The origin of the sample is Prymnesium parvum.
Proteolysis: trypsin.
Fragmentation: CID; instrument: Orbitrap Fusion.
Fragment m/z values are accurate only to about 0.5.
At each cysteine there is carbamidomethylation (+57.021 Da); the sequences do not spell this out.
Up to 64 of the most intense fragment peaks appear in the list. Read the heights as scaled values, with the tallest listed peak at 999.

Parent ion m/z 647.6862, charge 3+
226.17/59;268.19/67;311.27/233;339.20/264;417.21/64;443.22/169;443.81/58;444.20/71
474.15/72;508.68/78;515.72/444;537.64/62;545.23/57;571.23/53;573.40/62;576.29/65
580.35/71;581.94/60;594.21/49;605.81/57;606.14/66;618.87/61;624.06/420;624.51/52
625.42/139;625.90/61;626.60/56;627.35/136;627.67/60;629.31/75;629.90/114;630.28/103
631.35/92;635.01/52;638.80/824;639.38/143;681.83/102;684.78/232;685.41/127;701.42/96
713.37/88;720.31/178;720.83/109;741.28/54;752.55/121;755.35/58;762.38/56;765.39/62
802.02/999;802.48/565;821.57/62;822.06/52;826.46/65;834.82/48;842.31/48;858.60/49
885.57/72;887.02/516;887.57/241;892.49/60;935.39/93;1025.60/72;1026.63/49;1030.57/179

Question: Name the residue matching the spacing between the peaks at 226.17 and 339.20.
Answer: The spacing comes out at 113.03. That corresponds to leucine or isoleucine (L/I), residue mass 113.08.

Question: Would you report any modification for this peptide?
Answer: The answer is no.

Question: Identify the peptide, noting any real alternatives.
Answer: APGIYAPTVEGQELAIRR 99%

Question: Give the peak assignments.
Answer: 802.02 y14 2+, 887.02 y16 2+, 624.06 y17 3+, 339.20 b4, 311.27 a4, 684.78 y12 2+, 720.31 y13 2+, 443.22 y7 2+, 627.35 y11-H2O 2+, 935.39 y17 2+, 885.57 y7, 573.40 b6, 226.17 b3, 858.60 y15 2+

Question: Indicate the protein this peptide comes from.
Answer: Uncharacterized protein (AB1Y20_012737, A0AB34ILH2), residues 397 to 414 (not unique: other genes encoding it, 1).

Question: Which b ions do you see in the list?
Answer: b3, b4 and b6.

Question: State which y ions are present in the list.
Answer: y7, y12, y13, y14, y15, y16 and y17.

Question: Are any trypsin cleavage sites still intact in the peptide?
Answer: 1, after R17.